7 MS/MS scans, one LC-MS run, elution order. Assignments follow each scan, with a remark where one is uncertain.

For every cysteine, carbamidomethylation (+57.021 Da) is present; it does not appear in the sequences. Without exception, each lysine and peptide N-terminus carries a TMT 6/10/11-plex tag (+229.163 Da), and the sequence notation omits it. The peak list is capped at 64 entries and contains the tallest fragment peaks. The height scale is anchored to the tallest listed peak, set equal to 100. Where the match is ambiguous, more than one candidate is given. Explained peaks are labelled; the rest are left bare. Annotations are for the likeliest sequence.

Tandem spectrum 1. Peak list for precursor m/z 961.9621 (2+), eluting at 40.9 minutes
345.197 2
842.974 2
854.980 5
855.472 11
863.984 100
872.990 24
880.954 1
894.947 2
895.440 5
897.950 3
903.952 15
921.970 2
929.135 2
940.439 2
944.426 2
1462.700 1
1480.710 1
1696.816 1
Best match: GVS[Phospho]NKS[Phospho]EVTNNR (0.30); GVS[Phospho]NKSEVT[Phospho]NNR (0.15); GVSNKS[Phospho]EVT[Phospho]NNR (0.10); none of these (0.45)
Localization is not certain.

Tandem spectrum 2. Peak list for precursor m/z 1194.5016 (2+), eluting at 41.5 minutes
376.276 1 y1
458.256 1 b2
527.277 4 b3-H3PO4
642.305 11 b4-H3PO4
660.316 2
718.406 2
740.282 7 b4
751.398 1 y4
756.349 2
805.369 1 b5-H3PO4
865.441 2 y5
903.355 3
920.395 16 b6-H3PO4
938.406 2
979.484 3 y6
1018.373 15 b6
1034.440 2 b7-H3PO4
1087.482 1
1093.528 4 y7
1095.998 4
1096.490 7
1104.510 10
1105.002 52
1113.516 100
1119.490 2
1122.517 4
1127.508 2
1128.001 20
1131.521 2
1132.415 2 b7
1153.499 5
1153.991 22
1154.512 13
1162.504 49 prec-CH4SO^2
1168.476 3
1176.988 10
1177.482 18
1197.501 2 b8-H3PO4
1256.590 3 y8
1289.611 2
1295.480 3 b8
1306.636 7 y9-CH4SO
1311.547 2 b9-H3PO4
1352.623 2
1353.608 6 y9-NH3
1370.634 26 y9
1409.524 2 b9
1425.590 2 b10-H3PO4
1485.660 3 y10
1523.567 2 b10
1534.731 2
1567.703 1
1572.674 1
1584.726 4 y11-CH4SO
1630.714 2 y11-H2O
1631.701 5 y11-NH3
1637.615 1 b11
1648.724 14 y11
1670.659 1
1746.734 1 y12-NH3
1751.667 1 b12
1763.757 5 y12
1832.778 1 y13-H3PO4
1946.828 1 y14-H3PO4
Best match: NNS[Phospho]DYDNYNNNNNM[Oxidation]K (0.99)
Chemical formula: C88[13C]8H145N26[15N]2O39PS; Matched intensity: 42%

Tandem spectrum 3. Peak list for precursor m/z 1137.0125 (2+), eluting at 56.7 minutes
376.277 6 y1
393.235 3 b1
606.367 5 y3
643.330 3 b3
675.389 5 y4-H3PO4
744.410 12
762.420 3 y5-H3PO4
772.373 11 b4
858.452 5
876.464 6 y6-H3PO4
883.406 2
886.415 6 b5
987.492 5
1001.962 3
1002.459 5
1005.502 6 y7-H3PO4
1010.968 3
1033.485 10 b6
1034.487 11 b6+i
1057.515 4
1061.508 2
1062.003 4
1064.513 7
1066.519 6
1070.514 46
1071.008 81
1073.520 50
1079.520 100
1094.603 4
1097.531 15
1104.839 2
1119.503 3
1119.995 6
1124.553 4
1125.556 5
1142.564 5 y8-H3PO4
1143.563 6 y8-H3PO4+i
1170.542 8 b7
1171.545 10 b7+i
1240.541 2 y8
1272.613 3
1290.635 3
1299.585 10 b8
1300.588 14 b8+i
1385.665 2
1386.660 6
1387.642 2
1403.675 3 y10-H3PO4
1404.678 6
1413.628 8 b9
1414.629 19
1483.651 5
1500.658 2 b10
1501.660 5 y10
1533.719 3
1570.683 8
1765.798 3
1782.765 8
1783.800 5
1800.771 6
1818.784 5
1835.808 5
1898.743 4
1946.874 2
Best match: YSYENFHENSS[Phospho]TEK (0.95)
Chemical formula: C91[13C]8H144N21[15N]2O36P; Matched intensity: 24%

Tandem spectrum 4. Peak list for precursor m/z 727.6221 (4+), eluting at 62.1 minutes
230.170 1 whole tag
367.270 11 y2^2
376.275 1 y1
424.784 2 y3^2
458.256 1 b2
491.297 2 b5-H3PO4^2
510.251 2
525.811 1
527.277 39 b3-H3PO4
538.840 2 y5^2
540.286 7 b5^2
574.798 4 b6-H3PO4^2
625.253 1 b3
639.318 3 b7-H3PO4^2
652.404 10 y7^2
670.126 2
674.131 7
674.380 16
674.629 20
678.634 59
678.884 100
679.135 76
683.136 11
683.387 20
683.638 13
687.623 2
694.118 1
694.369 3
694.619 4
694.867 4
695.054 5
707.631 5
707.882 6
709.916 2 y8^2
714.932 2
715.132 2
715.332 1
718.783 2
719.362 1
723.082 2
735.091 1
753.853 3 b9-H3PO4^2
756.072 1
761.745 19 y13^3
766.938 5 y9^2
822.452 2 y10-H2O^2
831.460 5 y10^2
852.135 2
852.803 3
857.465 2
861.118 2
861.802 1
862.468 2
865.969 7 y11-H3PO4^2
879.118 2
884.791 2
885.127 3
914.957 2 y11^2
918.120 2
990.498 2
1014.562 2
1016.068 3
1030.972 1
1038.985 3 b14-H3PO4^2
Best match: NNS[Phospho]PKS[Phospho]ENDNIVEDKK (0.99)
Chemical formula: C106[13C]16H205N27[15N]4O45P2; Matched intensity: 25%

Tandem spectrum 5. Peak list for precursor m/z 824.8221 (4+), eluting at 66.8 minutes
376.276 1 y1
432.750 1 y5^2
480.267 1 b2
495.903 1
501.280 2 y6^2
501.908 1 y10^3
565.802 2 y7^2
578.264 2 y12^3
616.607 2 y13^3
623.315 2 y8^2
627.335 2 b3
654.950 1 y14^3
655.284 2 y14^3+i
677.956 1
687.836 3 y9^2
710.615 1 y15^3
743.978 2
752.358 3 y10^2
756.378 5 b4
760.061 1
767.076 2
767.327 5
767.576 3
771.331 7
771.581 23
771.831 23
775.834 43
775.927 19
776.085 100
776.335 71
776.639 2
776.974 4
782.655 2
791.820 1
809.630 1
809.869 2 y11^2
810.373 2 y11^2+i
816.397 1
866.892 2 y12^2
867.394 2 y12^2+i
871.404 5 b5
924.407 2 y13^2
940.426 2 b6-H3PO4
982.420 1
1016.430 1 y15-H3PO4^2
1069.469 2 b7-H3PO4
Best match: SYFEDS[Phospho]ES[Phospho]DDNDEEDEHRNSMK (0.90)
Chemical formula: C122[13C]8H194N32[15N]2O60P2S; Matched intensity: 14%

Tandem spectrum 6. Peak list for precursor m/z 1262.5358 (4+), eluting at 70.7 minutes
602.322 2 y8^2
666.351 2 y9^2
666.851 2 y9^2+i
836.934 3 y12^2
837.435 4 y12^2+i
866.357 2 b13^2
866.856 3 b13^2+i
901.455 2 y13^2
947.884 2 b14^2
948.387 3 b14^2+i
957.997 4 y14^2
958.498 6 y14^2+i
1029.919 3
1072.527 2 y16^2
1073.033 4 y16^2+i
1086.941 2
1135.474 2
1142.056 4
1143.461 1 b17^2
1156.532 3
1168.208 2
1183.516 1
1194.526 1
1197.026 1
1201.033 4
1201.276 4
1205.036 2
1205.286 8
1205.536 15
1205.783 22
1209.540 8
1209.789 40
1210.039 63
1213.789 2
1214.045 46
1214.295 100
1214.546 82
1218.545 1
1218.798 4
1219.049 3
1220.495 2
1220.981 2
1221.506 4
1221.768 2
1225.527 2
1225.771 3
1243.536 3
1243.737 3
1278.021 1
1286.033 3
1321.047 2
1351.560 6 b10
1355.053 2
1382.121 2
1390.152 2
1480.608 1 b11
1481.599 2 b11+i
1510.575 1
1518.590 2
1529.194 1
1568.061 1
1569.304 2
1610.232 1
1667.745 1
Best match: DSTENNMNTDEHNYYNNGNIS[Phospho]S[Phospho]NDLENNIQTNNRNNNK (0.85); none of these (0.15)
Chemical formula: C190[13C]8H308N62[15N]2O85P2S; Matched intensity: 10%

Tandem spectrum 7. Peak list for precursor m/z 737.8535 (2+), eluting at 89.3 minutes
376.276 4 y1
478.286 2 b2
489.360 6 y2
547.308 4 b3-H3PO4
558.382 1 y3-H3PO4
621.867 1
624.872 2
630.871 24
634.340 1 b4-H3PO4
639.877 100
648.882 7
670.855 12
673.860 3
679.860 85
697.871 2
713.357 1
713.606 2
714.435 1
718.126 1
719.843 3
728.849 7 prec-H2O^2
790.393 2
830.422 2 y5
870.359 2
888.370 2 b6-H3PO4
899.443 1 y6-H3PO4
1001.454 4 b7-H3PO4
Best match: TFS[Phospho]SSS[Phospho]LK (0.70); TFS[Phospho]SS[Phospho]SLK (0.15); none of these (0.15)
Localization is not certain.

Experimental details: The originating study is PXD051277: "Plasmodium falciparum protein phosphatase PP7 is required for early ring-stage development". Derived from Plasmodium falciparum 3D7. Sample details: strain: 3D7 DiCre PP7-HA:loxP; material: schizonts (saponin-lysed parasite pellet); medium: RPMI 1640 with Albumax II in human erythrocytes; extract: SMOAC phosphopeptide enrichment, basic reversed-phase fractionation; tmt channels: vehicle (DMSO) vs rapamycin-induced PP7 disruption, 5 each; fraction: fraction 4. The protein sample was treated with trypsin for digestion. Spectra from Orbitrap Eclipse, fragmentation method CID.